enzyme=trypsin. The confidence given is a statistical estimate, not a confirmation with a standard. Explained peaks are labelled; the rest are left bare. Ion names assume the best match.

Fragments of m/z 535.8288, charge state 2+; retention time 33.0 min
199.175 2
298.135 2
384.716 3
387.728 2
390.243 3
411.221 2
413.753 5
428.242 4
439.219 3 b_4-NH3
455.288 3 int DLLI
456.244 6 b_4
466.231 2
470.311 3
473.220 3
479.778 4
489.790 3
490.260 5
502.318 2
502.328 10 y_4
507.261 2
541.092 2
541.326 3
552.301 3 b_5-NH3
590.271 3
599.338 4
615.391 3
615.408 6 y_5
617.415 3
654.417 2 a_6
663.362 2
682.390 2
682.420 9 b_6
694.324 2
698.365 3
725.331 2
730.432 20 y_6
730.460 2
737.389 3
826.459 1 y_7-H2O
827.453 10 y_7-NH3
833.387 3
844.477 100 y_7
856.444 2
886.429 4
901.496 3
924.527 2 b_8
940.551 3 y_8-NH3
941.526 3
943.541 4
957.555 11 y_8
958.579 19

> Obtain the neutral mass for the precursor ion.
1069.643 Da, from (m/z − 1.00728) × 2.

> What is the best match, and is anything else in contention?
LLNDLLIEK
Confidence: 99%

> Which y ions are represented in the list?
y4, y5, y6, y7 and y8.